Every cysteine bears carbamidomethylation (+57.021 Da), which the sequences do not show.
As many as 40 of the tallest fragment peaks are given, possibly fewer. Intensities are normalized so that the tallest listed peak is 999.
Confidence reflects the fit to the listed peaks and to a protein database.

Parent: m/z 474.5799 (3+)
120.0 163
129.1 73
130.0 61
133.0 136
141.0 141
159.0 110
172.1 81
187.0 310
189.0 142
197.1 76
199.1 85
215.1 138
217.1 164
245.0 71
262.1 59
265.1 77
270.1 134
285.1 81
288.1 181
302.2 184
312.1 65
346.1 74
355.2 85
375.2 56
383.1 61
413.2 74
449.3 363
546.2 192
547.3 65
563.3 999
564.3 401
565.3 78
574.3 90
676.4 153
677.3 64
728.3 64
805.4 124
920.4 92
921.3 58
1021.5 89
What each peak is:
189.0  y1
302.2  y2
449.3  y3
563.3  y4
676.4  y5
805.4  y6
920.4  y7
1021.5  y8
187.0  b2
288.1  b3
172.1  y1-NH3
285.1  y2-NH3
546.2  y4-NH3
270.1  b3-H2O
383.1  b4-H2O
728.3  b7-H2O
159.0  a2
120.0  imm F
547.3  y4-NH3 iso1
564.3  y4 iso1
677.3  y5 iso1
921.3  y7 iso1
Call: ADTLTDEINFLR(me)
Estimated confidence: good, 90%
Other candidates: none
Elemental formula: C62H100N16O22
Theoretical neutral mass: 1420.7198 Da
Precursor error: -1.4 ppm
Cleavages seen: 10 of 11
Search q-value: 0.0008
Observed mass: 1420.718 Da
Order not fixed by the main ion series: A1-D2

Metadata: Sample from Homo sapiens. The sample: material: cervical cytology cells (ThinPrep liquid-based sample); method: Orbitrap Fusion, DDA. For digestion, trypsin was used. Expect fragment mass errors of up to 0.5 m/z.